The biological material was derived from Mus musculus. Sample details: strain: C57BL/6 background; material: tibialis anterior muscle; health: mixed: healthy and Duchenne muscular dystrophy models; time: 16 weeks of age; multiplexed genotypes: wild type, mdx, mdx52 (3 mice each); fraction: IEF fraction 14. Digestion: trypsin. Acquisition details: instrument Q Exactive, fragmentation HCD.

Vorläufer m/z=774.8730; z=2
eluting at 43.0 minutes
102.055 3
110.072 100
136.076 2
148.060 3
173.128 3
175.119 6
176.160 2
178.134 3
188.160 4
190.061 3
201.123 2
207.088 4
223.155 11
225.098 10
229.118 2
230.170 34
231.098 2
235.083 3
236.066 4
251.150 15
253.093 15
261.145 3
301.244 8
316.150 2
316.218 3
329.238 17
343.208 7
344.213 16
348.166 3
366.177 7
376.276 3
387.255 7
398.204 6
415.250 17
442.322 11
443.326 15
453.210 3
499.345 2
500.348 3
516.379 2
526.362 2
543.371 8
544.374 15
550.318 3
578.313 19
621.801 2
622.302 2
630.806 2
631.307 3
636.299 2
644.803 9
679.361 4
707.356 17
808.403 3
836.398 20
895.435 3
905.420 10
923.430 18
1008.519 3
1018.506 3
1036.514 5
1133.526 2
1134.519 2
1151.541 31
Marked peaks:
mz,ion
102.055,imm E
110.072,imm H
136.076,imm Y
148.060,y1
173.128,int(SL-CO)
201.123,int(SL)
223.155,int(HL-CO)
225.098,int(DH-CO)
229.118,int(LD)
230.170,intact tag
251.150,int(HL)
253.093,int(DH)
261.145,y2
316.150,int(SLD)
316.218,a1
344.213,b1
366.177,int(LDH)
387.255,a2
398.204,y3
415.250,b2
453.210,int(SLDH)
550.318,a3
578.313,b3
644.803,b9²⁺
679.361,a4
707.356,b4
808.403,a5
836.398,b5
895.435,a6
905.420,b6-H2O
923.430,b6
1008.519,a7
1018.506,b7-H2O
1036.514,b7
1133.526,b8-H2O
1134.519,b8-NH3
1151.541,b8
Proposed peptide: [TMT6plex]-NAYEESLDHLE - 99%
PTMs: a TMT 6/10/11-plex tag on the N-terminus
Formula: C64[13C]4H102N15[15N]O25
Calculated monoisotopic mass: 1547.7307 Da
Mass error: +0.5 ppm
Matched intensity: 75%
Bonds covered: 10 of 10
Neutral mass: 1547.731 Da
Cleavage: one end was not made by the enzyme
Order taken from the database: none